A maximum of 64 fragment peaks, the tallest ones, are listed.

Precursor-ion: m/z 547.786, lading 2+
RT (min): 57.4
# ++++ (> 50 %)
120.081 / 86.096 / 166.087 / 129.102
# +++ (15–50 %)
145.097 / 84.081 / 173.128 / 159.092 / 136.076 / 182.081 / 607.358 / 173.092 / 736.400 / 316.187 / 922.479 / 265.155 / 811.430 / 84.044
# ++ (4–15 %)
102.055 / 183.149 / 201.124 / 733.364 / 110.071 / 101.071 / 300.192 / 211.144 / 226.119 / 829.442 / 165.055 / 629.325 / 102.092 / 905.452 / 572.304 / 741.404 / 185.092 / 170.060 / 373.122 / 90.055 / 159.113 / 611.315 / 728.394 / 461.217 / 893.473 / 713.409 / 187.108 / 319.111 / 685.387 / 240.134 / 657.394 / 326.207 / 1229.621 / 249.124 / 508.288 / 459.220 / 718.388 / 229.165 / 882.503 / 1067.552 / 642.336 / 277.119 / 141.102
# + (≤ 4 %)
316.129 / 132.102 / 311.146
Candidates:
1. TAWEVRAVY [secure, 99%]
Mods: none; Share of listed intensity explained: 27%; Bond coverage: 5 of 8; Species: Homo sapiens
Fragment matches:
84.044 imm(E-18)
102.055 imm(E)
136.076 imm(Y)
145.097 a2
159.092 imm(W)
173.092 b2
182.081 y1
508.288 y4
607.358 y5
718.388 y6-18
736.400 y6
905.452 y7-17
922.479 y7

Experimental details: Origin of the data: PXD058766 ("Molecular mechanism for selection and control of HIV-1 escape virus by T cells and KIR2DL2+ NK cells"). Species listed for the study: Homo sapiens and Human immunodeficiency virus 1. The study examines how HLA-C*12:02-restricted CD8+ T cells select an HIV-1 Pol escape mutant (PolV472A) and how KIR2DL2+ NK cells recognise cells infected with it. HLA class I immunopeptidomes were profiled from CD4.221-C*12:02 cells infected with wild-type NL4-3 or the PolV472A mutant virus, each sample split into odd and even HPLC fraction pools. Sample details: strain: CD4.221-C*12:02; material: B lymphoblastoid cells; treatment: HIV-1 NL4-3 PolV472A infection; genotype: virus Pol V472A mutant; time: 3 days post infection; extract: HLA class I peptides (W6/32 immunoprecipitation); fraction: even fraction pool. Was there a digestion step? No, the peptides were measured without protease treatment. Analysis was carried out on Q Exactive HF.